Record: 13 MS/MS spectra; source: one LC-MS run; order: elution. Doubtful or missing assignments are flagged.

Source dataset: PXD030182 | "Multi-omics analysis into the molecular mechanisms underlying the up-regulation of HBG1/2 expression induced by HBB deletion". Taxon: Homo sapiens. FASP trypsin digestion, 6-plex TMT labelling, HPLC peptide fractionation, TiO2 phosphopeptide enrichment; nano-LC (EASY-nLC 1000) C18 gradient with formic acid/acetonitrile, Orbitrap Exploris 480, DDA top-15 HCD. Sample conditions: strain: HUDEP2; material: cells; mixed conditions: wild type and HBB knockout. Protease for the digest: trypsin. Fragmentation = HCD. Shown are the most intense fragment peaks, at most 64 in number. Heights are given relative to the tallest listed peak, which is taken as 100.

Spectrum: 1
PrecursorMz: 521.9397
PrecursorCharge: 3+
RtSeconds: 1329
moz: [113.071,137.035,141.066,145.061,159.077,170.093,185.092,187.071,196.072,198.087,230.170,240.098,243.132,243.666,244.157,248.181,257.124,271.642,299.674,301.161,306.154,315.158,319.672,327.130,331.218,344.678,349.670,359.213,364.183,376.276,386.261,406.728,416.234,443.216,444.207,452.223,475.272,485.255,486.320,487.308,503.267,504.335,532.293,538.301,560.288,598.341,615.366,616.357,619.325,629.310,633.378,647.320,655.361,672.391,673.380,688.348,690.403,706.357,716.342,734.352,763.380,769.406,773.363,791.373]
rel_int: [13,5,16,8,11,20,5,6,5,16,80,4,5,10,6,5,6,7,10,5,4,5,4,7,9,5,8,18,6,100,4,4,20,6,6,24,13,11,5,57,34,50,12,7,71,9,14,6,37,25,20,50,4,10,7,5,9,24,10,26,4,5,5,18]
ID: no peptide assigned
Measured neutral mass: 1562.797 Da

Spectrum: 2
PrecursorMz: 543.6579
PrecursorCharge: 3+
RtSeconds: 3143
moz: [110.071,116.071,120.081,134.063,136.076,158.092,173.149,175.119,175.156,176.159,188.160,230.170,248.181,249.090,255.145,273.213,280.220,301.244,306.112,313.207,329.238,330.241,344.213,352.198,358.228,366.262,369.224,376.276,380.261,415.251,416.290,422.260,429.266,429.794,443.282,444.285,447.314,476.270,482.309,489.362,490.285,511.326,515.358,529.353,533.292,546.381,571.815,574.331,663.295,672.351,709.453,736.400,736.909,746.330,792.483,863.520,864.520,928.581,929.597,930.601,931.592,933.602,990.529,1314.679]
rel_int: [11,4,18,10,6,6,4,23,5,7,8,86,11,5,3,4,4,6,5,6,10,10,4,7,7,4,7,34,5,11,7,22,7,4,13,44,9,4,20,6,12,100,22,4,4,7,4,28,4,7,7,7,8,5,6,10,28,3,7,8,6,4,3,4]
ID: [+229.1629]-K[+229.1629]TAVC[+71.0371]DIPPR
Confidence: 75%
Measured neutral mass: 1627.952 Da
Fragment annotation: 230.17 -> intact tag, 574.33 -> b6 2+, 175.12 -> y1, 482.31 -> y4, 352.20 -> y3-NH3, 369.22 -> y3, 158.09 -> y1-NH3, 380.26 -> b3 2+, 429.79 -> b4 2+, 255.15 -> y2-NH3

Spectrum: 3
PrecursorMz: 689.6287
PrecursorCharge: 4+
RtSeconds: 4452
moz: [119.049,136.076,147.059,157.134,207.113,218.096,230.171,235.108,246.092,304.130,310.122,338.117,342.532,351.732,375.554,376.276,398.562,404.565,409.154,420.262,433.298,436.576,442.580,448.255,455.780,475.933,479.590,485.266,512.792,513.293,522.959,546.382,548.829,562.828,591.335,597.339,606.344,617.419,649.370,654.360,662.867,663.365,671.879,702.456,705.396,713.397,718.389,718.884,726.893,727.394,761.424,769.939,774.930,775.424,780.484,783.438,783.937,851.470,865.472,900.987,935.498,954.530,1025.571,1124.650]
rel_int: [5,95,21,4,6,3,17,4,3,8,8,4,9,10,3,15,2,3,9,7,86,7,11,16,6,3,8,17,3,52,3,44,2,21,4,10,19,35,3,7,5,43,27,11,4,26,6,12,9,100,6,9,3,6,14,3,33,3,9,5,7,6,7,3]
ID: [+229.1629]-K[+229.1629]DHADVSNQLYAC[+71.0371]YAIGK[+229.1629] at M+1
Confidence: 90%
Protein: V-type proton ATPase subunit B, brain isoform (ATP6V1B2, P21281)
Measured neutral mass: 2754.486 Da (M+1 peak)
Fragment annotation: 727.39 -> b9 2+, 136.08 -> immonium Y, 433.30 -> y2, 513.29 -> b5 2+, 546.38 -> y3, 663.37 -> b8 2+, 617.42 -> y4, 783.94 -> b10 2+, 562.83 -> b6 2+, 606.34 -> b7 2+, 485.27 -> b9 3+, 230.17 -> intact tag, 376.28 -> y1, 780.48 -> y5, 718.88 -> b9-NH3 2+, 442.58 -> b8 3+, 702.46 -> b2, 351.73 -> b2 2+, 597.34 -> b7-H2O 2+, 409.15 -> int. YAC[+71.0371], 865.47 -> b11 2+, 342.53 -> b5 3+, 310.12 -> int. C[+71.0371]Y-CO, 654.36 -> b8-H2O 2+, 1025.57 -> b5, 420.26 -> b3 2+, 775.42 -> b10-NH3 2+, 718.39 -> b9-H2O 2+, 954.53 -> y6, 207.11 -> int. YA-CO, 455.78 -> b4 2+, 900.99 -> b12 2+, 338.12 -> int. C[+71.0371]Y, 235.11 -> int. YA, 246.09 -> int. AC[+71.0371], 218.10 -> int. AC[+71.0371]-CO, 404.57 -> b7 3+, 522.96 -> b10 3+, 774.93 -> b10-H2O 2+, 375.55 -> b6 3+, 1124.65 -> b6

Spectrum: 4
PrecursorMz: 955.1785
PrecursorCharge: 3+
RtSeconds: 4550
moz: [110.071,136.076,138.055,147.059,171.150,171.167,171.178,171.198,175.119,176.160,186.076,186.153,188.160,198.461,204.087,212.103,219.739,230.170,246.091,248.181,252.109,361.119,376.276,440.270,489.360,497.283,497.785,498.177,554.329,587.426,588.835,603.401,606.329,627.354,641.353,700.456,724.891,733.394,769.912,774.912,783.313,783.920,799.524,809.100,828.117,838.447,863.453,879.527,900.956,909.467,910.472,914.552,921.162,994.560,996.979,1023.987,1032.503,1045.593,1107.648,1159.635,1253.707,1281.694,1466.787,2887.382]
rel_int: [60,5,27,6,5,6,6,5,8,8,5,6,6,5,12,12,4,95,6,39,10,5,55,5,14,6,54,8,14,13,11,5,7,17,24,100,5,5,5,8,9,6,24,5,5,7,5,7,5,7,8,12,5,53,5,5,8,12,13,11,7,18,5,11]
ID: [+229.1629]-K[+229.1629]YEDIC[+71.0371]PSTHNMDVPNIK[+229.1629] at M+1
Confidence: 90%
Measured neutral mass: 2862.514 Da (M+1 peak)
Fragment annotation: 700.46 -> y4, 230.17 -> intact tag, 110.07 -> immonium H, 376.28 -> y1, 497.79 -> b4 2+, 994.56 -> b4, 799.52 -> y5, 641.35 -> b6 2+, 1281.69 -> b6, 554.33 -> b5 2+, 489.36 -> y2, 587.43 -> b1, 1107.65 -> b5, 212.10 -> int. PN, 1045.59 -> y7, 914.55 -> y6, 1159.64 -> y8, 252.11 -> int. HN, 498.18 -> int. HNMD, 1032.50 -> b13 2+, 774.91 -> b9-H2O 2+, 909.47 -> b11 2+, 879.53 -> b3, 246.09 -> int. NM, 783.92 -> b9 2+, 733.39 -> b8 2+, 361.12 -> int. NMD, 900.96 -> b11-NH3 2+, 136.08 -> immonium Y, 1023.99 -> b13-NH3 2+, 440.27 -> b3 2+, 603.40 -> y3

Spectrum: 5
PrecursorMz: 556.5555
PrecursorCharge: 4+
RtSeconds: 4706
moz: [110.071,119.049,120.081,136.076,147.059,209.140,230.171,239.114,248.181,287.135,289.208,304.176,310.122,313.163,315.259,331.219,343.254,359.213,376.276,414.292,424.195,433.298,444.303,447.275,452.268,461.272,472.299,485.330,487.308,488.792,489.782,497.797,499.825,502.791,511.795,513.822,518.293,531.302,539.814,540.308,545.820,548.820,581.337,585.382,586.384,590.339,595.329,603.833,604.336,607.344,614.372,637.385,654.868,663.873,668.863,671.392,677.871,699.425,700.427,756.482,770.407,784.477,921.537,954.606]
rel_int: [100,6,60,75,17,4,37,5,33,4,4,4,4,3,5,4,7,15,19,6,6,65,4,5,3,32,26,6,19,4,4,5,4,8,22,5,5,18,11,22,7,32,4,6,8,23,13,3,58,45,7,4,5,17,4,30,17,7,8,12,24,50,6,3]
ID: [+229.1629]-IAAEGIHTGQFVYC[+71.0371]GK[+229.1629]
Confidence: 90%
Protein: Large ribosomal subunit protein uL2 (RPL8, P62917)
Measured neutral mass: 2222.193 Da
Fragment annotation: 110.07 -> immonium H, 136.08 -> immonium Y, 433.30 -> y2, 120.08 -> immonium F, 604.34 -> b10 2+, 784.48 -> b6, 607.34 -> y3, 230.17 -> intact tag, 461.27 -> b7 2+, 671.39 -> b5, 770.41 -> y4, 540.31 -> b9 2+, 511.80 -> b8 2+, 376.28 -> y1, 531.30 -> b9-H2O 2+, 677.87 -> b11 2+, 595.33 -> b10-H2O 2+, 756.48 -> a6, 502.79 -> b8-H2O 2+, 614.37 -> b4, 343.25 -> b1, 485.33 -> b3, 921.54 -> b7, 414.29 -> b2, 424.20 -> int. HTGQ, 239.11 -> int. HT, 315.26 -> a1, 304.18 -> y3 2+, 287.14 -> int. TGQ, 668.86 -> b11-H2O 2+, 452.27 -> b7-H2O 2+

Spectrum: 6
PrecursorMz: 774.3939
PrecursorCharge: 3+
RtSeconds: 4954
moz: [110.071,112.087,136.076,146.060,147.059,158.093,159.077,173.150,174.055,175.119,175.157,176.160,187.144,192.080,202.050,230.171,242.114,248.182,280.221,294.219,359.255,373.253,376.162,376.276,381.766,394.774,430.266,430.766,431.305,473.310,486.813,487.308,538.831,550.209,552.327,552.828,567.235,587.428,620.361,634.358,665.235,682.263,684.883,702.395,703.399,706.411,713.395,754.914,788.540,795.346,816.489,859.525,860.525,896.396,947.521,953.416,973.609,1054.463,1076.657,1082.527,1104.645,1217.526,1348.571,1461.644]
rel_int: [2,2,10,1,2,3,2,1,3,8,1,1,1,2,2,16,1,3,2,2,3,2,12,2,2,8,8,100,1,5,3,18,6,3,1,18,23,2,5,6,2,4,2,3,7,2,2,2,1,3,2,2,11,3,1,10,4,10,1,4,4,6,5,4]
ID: [+229.1629]-K[+229.1629]GTDIMYTGTLDC[+71.0371]W[+31.9898]R
Confidence: 40%
Measured neutral mass: 2320.160 Da
Fragment annotation: 430.77 -> b4 2+, 567.24 -> y3, 552.83 -> b6 2+, 487.31 -> b5 2+, 230.17 -> intact tag, 376.16 -> y2-NH3, 860.53 -> b4, 136.08 -> immonium Y, 1054.46 -> y8, 953.42 -> y7, 175.12 -> y1, 1217.53 -> y9, 634.36 -> b7 2+, 1348.57 -> y10, 1461.64 -> y11, 682.26 -> y4, 1104.65 -> b6, 973.61 -> b5, 550.21 -> y3-NH3, 795.35 -> y5, 158.09 -> y1-NH3, 896.40 -> y6, 713.40 -> b9 2+, 754.91 -> b10-H2O 2+, 684.88 -> b8 2+, 112.09 -> immonium R-NH3, 294.22 -> b1 2+, 373.25 -> b3 2+, 159.08 -> int. GT, 587.43 -> b1, 665.24 -> y4-NH3, 1076.66 -> a6

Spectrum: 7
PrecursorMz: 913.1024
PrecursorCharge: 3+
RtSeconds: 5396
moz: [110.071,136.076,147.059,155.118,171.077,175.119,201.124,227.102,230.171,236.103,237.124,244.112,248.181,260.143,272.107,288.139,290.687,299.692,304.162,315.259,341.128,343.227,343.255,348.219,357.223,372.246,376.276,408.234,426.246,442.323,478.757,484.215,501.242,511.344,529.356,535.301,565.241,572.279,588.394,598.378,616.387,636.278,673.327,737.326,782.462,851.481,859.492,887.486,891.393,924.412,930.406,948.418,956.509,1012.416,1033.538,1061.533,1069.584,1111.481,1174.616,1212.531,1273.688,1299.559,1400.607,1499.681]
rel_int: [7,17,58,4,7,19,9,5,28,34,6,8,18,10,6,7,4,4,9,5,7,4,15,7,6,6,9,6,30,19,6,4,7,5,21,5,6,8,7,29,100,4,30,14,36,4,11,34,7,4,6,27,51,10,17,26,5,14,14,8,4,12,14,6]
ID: [+229.1629]-LVSSPC[+71.0371]C[+71.0371]IVTSTYGW[+31.9898]TANM[+15.9949]ER
Confidence: 40%
Measured neutral mass: 2736.285 Da
Fragment annotation: 616.39 -> b4, 887.49 -> b6, 673.33 -> y6-CH4SO, 598.38 -> b4-H2O, 230.17 -> intact tag, 948.42 -> y8-CH4SO, 1061.53 -> b7, 529.36 -> b3, 175.12 -> y1, 442.32 -> b2, 136.08 -> immonium Y, 1033.54 -> a7, 343.26 -> b1, 1111.48 -> y9-CH4SO, 1400.61 -> y12-CH4SO, 1174.62 -> b8, 737.33 -> y6, 1299.56 -> y11-CH4SO, 859.49 -> a6, 1012.42 -> y8, 304.16 -> y2, 572.28 -> y5-CH4SO, 1212.53 -> y10-CH4SO, 588.39 -> a4, 891.39 -> y7-CH4SO, 501.24 -> y4-CH4SO, 565.24 -> y4, 1499.68 -> y13-CH4SO, 511.34 -> b3-H2O, 315.26 -> a1, 636.28 -> y5, 1273.69 -> b9

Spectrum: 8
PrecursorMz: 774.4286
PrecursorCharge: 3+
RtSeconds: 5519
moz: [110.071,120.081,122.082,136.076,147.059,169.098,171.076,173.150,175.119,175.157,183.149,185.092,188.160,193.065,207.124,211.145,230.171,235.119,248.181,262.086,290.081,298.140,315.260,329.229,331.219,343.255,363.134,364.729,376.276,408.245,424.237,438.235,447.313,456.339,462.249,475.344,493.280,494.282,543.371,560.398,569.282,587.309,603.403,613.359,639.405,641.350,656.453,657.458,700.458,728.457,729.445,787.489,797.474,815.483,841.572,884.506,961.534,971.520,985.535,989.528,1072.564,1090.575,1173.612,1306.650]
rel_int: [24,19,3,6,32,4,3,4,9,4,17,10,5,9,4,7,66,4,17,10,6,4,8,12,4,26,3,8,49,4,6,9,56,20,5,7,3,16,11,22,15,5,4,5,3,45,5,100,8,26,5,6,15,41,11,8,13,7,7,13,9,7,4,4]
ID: [+229.1629]-IISNASC[+71.0371]TTN[+0.9840]C[+71.0371]LAPLAK[+229.1629]
Confidence: 75%
Lower-ranked matches: [+229.1629]-IISNASC[+71.0371]TTNC[+71.0371]LAPLAK[+229.1629] at M+1 (confidence 10%)
The extra dalton could be deamidation or an isotope peak.
Protein: Glyceraldehyde-3-phosphate dehydrogenase (GAPDH, P04406)
Measured neutral mass: 2320.264 Da
Fragment annotation, assuming the first: 230.17 -> intact tag, 447.31 -> y2, 376.28 -> y1, 815.48 -> b6, 343.26 -> b1, 728.46 -> b5, 560.40 -> y3, 456.34 -> b2, 183.15 -> int. PL-CO, 797.47 -> b6-H2O, 961.53 -> a7, 989.53 -> b7, 329.23 -> y4 2+, 841.57 -> y6, 543.37 -> b3, 262.09 -> int. SC[+71.0371], 1072.56 -> b8-H2O, 315.26 -> a1, 700.46 -> a5, 211.15 -> int. PL, 1090.58 -> b8, 971.52 -> b7-H2O, 787.49 -> a6, 290.08 -> int. N[+0.9840]C[+71.0371], 1173.61 -> b9-H2O, 1306.65 -> b10, 169.10 -> int. AP, 363.13 -> int. SC[+71.0371]T, 639.41 -> b4-H2O

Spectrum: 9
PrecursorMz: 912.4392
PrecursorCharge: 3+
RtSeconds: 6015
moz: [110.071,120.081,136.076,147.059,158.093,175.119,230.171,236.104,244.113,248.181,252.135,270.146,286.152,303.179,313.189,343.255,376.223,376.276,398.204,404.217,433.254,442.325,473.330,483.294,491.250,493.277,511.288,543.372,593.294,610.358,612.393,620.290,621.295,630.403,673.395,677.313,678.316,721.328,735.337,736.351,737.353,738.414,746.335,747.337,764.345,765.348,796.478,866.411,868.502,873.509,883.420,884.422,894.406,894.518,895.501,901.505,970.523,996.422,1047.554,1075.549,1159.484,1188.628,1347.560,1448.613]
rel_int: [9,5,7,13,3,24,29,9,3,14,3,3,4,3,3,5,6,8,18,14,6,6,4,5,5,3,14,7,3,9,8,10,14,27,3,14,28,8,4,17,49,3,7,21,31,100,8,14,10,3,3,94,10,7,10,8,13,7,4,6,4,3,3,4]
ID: [+229.1629]-LVTSPC[+71.0371]C[+71.0371]IVTSTYGW[+31.9898]TANMER
Confidence: 40%
Measured neutral mass: 2734.296 Da
Fragment annotation: 230.17 -> intact tag, 630.40 -> b4, 175.12 -> y1, 721.33 -> y6, 901.51 -> b6, 612.39 -> b4-H2O, 996.42 -> y8, 136.08 -> immonium Y, 543.37 -> b3, 1075.55 -> b7, 442.33 -> b2, 343.26 -> b1, 1448.61 -> y12, 1047.55 -> a7, 286.15 -> y2-H2O, 1159.48 -> y9, 1188.63 -> b8, 1347.56 -> y11, 158.09 -> y1-NH3, 873.51 -> a6

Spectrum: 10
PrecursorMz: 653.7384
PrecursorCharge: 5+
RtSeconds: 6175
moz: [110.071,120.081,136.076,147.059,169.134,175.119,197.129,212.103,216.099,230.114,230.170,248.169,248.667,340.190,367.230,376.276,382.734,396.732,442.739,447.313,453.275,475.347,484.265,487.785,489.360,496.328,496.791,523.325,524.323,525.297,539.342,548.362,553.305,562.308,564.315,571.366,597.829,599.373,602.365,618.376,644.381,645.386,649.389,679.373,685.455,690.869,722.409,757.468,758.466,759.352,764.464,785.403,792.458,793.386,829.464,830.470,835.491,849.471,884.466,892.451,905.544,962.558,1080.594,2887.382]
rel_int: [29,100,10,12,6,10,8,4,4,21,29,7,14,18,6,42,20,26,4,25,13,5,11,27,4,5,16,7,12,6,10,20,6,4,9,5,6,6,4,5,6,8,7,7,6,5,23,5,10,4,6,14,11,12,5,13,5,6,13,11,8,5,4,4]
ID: [+229.1629]-HTGPGILSMANAGPNTN[+0.9840]GSQFFIC[+71.0371]TAK[+229.1629]
Confidence: 45%
Lower-ranked matches: [+229.1629]-HTGPGILSMAN[+0.9840]AGPNTNGSQFFIC[+71.0371]TAK[+229.1629] (confidence 35%); [+229.1629]-HTGPGILSMANAGPN[+0.9840]TNGSQFFIC[+71.0371]TAK[+229.1629] (confidence 10%)
Protein: Peptidyl-prolyl cis-trans isomerase A (PPIA, P62937)
Measured neutral mass: 3263.656 Da
Fragment annotation, assuming the first: 120.08 -> immonium F, 376.28 -> y1, 110.07 -> immonium H, 230.17 -> intact tag, 487.79 -> b8-H2O 2+, 396.73 -> b6 2+, 447.31 -> y2, 722.41 -> y4, 548.36 -> y3, 340.19 -> b5 2+, 496.79 -> b8 2+, 453.28 -> b7 2+, 792.46 -> b6, 905.54 -> b7, 679.37 -> b5, 367.23 -> b1, 525.30 -> b3, 553.31 -> b9-H2O 2+, 597.83 -> b10 2+, 764.46 -> a6, 835.49 -> y5, 212.10 -> int. PN, 562.31 -> b9 2+, 216.10 -> int. NT

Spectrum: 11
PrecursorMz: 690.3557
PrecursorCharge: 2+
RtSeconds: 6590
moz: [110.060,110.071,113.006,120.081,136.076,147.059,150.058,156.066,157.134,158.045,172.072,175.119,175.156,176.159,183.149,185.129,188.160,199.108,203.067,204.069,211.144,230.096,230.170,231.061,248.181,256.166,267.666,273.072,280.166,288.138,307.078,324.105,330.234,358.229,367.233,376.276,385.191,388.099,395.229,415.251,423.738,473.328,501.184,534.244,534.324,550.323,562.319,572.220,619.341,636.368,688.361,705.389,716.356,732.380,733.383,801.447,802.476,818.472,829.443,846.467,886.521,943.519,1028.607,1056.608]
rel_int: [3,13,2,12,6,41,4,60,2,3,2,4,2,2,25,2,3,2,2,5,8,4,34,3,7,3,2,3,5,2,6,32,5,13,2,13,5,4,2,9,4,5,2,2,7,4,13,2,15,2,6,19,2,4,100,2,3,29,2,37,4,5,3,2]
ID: [+229.1629]-QGFGNLPIC[+71.0371]M
Confidence: 90%
Measured neutral mass: 1378.697 Da
Fragment annotation: 733.38 -> b5, 846.47 -> b6, 230.17 -> intact tag, 324.11 -> y2, 818.47 -> a6, 183.15 -> int. LP-CO, 705.39 -> a5, 619.34 -> b4, 358.23 -> b1, 562.32 -> b3, 120.08 -> immonium F, 415.25 -> b2, 211.14 -> int. LP, 534.32 -> a3, 385.19 -> int. PIC[+71.0371], 330.23 -> a1, 943.52 -> b7, 150.06 -> y1, 1028.61 -> a8, 534.24 -> y4, 1056.61 -> b8, 716.36 -> b5-NH3, 829.44 -> b6-NH3, 172.07 -> int. GN, 288.14 -> int. IC[+71.0371]

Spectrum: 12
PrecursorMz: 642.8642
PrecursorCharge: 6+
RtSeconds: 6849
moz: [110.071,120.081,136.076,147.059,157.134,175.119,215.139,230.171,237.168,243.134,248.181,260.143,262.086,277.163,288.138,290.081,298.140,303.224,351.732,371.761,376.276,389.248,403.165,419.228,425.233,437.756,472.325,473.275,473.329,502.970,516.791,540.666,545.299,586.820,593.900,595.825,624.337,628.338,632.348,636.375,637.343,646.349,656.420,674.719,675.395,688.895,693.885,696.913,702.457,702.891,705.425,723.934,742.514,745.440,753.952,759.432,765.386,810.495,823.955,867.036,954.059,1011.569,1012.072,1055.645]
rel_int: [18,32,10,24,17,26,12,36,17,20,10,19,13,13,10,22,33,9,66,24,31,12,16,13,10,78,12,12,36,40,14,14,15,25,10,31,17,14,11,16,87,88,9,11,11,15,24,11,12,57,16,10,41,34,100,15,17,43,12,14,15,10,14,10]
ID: [+229.1629]-K[+229.1629]DGN[+0.9840]ASGTTLLEALDC[+71.0371]ILPPTRPTDK[+229.1629]PLR
Confidence: 85%
Measured neutral mass: 3851.142 Da
Fragment annotation: 753.95 -> y11 2+, 646.35 -> b9 2+, 637.34 -> b9-H2O 2+, 437.76 -> b4 2+, 351.73 -> b2 2+, 702.89 -> b10 2+, 810.50 -> y12 2+, 742.51 -> y4, 502.97 -> y11 3+, 230.17 -> intact tag, 745.44 -> y11-NH3 2+, 595.83 -> b8 2+, 175.12 -> y1, 586.82 -> b8-H2O 2+, 371.76 -> y4 2+, 693.89 -> b10-H2O 2+, 290.08 -> int. DC[+71.0371], 243.13 -> int. LE, 260.14 -> int. C[+71.0371]I-CO, 705.43 -> y10 2+, 636.38 -> y14 3+, 403.17 -> int. LDC[+71.0371], 954.06 -> y14 2+, 545.30 -> b7 2+, 759.43 -> b11 2+, 516.79 -> b6 2+, 867.04 -> y13 2+, 1012.07 -> y15 2+ M+1, 540.67 -> y12 3+, 262.09 -> int. DC[+71.0371]-CO, 823.96 -> b12 2+, 215.14 -> int. TL, 473.28 -> b5 2+, 702.46 -> b2, 674.72 -> y15 3+, 696.91 -> y10-NH3 2+, 288.14 -> int. C[+71.0371]I, 1011.57 -> y15 2+, 1055.65 -> y7

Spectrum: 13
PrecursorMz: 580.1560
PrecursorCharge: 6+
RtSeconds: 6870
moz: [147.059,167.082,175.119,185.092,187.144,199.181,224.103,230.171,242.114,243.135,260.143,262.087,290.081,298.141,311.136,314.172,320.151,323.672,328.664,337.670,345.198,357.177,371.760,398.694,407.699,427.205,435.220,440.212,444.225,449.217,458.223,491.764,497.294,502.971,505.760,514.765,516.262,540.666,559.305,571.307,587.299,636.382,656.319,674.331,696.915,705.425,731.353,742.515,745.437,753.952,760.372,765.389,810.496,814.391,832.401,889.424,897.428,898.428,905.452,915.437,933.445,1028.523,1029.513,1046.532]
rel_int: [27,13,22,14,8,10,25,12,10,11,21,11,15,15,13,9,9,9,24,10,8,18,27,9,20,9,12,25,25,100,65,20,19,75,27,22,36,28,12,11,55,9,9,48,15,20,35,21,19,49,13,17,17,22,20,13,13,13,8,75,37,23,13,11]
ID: no confident match
Measured neutral mass: 3474.892 Da